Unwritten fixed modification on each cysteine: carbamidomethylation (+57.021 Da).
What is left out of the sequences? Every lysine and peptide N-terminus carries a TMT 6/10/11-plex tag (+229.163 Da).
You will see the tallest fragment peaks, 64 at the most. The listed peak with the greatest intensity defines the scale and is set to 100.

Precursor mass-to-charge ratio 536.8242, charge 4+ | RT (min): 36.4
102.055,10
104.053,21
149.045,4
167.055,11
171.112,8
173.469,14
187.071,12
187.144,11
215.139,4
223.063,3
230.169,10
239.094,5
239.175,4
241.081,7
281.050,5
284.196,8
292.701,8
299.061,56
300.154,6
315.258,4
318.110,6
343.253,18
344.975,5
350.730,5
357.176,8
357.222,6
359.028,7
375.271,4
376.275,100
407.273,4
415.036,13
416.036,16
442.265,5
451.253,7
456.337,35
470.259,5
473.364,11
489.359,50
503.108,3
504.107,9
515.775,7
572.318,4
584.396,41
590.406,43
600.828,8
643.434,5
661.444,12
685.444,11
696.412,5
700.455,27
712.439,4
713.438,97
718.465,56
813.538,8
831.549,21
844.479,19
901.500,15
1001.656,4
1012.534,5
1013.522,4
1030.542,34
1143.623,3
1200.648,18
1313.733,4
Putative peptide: ILQEMGELGLLGATIK (prob. 99%)
Elemental formula: C91[13C]8H172N20[15N]2O27S; Precursor error: -0.7 ppm; Intensity explained: 77%; Backbone bonds with an ion: 15 of 15; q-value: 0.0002; From protein: glutaryl-CoA dehydrogenase (ETF) (CTHT_0016680, G0S2B8); Location: 83-98
Peak identities:
* 102.055 = E immonium
* 104.053 = M immonium
* 171.112 = int(LG)
* 187.071 = int(GE)
* 187.144 = int(TI-CO)
* 215.139 = int(TI)
* 230.169 = whole tag
* 284.196 = int(LGL)
* 300.154 = int(GEL)
* 315.258 = a1
* 318.110 = int(EMG)
* 343.253 = b1
* 350.730 = y5-H2O²⁺
* 357.176 = int(GELG)
* 376.275 = y1
* 407.273 = y6-H2O²⁺
* 456.337 = b2
* 489.359 = y2
* 584.396 = b3
* 590.406 = y3
* 643.434 = y4-H2O
* 661.444 = y4
* 685.444 = a4
* 696.412 = b4-NH3
* 700.455 = y5-H2O
* 713.438 = b4
* 718.465 = y5
* 813.538 = y6-H2O
* 831.549 = y6
* 844.479 = b5
* 901.500 = b6
* 1001.656 = y8
* 1012.534 = b7-H2O
* 1013.522 = b7-NH3
* 1030.542 = b7
* 1143.623 = b8
* 1200.648 = b9
* 1313.733 = b10

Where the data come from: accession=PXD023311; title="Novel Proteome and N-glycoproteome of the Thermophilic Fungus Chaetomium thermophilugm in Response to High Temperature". The sample analysed here came from Thermochaetoides thermophila. Sample details: strain: CGMCC 3.17990; material: mycelium; medium: CCM medium; time: 3 days growth; temperature: 30, 50 and 55 °C mixed in one TMT set; fraction: 15. Cleavage enzyme: trypsin. Recorded with HCD fragmentation (instrument: Q Exactive Plus).